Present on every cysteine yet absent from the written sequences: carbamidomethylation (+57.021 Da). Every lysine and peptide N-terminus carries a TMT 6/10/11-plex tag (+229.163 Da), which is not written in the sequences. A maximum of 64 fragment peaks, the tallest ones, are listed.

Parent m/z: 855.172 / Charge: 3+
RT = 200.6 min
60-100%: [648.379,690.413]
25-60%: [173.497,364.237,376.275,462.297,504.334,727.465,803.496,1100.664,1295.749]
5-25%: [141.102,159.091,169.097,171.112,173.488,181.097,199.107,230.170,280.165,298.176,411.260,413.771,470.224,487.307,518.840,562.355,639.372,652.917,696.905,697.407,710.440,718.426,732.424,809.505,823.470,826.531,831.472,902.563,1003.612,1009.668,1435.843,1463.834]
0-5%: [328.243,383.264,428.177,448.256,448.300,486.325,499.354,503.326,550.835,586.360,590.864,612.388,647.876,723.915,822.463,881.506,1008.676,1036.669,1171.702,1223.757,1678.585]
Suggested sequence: LRLDVPISGDPAPTVIWQK (secure, 99%)
PTMs: only the fixed ones
Bonds covered: 16 of 18
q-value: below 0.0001
Observed mass: 2562.494 Da
Peak identities: PA-CO internal at 141.10; imm W at 159.09; PA internal at 169.10; PT-CO internal at 171.11; PT-H2O internal at 181.10; PT internal at 199.11; tag ion at 230.17; PIS-H2O internal at 280.17; PIS internal at 298.18; b4++ at 364.24; y1+ at 376.28; PTVI internal at 411.26; b5++ at 413.77; b6++ at 462.30; PISGD internal at 470.22; y2-H2O+ at 486.33; y2-NH3+ at 487.31; b2+ at 499.35; y2+ at 504.33; b7++ at 518.84; y7++ at 550.84; b8++ at 562.36; y8++ at 586.36; b9++ at 590.86; b10-H2O++ at 639.37; b10++ at 648.38; y3+ at 690.41; b11++ at 696.91; b11++ isotope at 697.41; b4-NH3+ at 710.44; b12-NH3++ at 723.92; b4+ at 727.47; b12++ at 732.42; y4+ at 803.50; b5-NH3+ at 809.51; b14-H2O++ at 822.46; b5+ at 826.53; b14++ at 831.47; y5+ at 902.56; y6+ at 1003.61; a7+ at 1008.68; b7+ at 1036.67; y7+ at 1100.66; y8+ at 1171.70; b10+ at 1295.75; a12+ at 1435.84; b12+ at 1463.83

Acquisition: The sample under study is from Sus scrofa domesticus. Conditions of this sample: strain: Large White; material: myocardial tissue. Protein digestion was performed with trypsin. Instrument: Orbitrap Fusion; fragmentation: HCD.